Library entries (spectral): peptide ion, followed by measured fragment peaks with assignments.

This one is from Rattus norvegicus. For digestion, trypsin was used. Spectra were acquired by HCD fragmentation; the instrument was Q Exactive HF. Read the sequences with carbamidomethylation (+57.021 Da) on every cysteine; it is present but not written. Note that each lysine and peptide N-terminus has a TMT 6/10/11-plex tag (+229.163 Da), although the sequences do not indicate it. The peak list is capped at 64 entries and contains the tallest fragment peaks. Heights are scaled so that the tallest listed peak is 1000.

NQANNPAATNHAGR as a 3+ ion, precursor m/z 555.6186
100.3565 | 77; 110.0721 | 306 H immonium; 141.1019 | 99 internal PA-28; 156.0769 | 719; 169.0981 | 123 internal PA
169.3984 | 83; 175.1188 | 219 y1; 216.9352 | 344; 216.9752 | 169; 217.0185 | 115
218.2025 | 416; 218.2266 | 349; 218.2560 | 87; 232.1398 | 115 y2; 303.1782 | 156 y3
304.2977 | 168; 344.2144 | 110 b1; 355.8232 | 89; 377.6863 | 151; 386.2015 | 306
413.7386 | 93; 440.2397 | 195 y4; 442.2029 | 101; 447.7332 | 186 y9(2+); 461.7346 | 200
472.2741 | 441 b2; 506.2974 | 132; 512.3000 | 94; 514.2748 | 80; 523.2732 | 119
537.2464 | 185 y5-17; 543.3151 | 394 b3; 655.3273 | 460 y6; 656.3397 | 174; 657.3519 | 589 b4
674.3857 | 106; 714.3507 | 99; 726.3655 | 1000 y7; 743.3961 | 168 a5; 754.3696 | 240 b5-17
771.3940 | 832 b5; 797.3932 | 389 y8; 894.4518 | 533 y9
Match confidence: 99%